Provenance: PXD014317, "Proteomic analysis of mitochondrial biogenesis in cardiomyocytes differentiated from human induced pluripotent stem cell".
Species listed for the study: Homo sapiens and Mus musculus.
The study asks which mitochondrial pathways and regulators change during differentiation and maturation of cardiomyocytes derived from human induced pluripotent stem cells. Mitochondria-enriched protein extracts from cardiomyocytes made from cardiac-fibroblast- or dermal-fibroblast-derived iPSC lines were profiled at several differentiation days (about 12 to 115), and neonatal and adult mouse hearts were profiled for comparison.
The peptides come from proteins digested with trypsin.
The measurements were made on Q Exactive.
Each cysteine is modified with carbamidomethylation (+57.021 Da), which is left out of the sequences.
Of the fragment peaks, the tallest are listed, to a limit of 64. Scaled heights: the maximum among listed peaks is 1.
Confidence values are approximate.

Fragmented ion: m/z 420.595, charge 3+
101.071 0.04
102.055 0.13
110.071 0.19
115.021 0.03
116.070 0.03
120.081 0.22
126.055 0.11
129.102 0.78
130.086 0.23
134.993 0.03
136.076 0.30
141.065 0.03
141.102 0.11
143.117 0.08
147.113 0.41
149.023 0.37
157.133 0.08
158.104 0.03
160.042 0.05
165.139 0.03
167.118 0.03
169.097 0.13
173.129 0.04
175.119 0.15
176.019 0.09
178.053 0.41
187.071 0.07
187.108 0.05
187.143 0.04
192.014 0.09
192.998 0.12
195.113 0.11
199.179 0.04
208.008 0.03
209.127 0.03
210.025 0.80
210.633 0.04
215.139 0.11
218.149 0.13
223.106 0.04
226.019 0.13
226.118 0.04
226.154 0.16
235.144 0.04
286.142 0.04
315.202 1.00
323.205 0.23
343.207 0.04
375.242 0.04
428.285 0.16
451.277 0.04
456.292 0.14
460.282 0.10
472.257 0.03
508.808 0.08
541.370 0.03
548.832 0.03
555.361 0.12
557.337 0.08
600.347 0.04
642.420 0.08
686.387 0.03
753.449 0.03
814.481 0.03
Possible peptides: {"KPPPPTTLIPAK": "very strong, 99%"}
Formula: C60H102N14O15 | Matched intensity: 42% | Precursor neutral mass: 1258.763 Da
Assigned peaks: y1 at 147.113; y2 at 218.149; y3 at 315.202; y3^2+ at 158.104; y4 at 428.285; y5 at 541.370; y6 at 642.420; b2 at 226.154; b3 at 323.205; b4^2+ at 210.633; b11^2+ at 557.337; y1-H2O at 129.102; y1-NH3 at 130.086; y9-H2O^2+ at 460.282; y10-H2O^2+ at 508.808; b2-NH3 at 209.127; b6-H2O at 600.347; b8-H2O at 814.481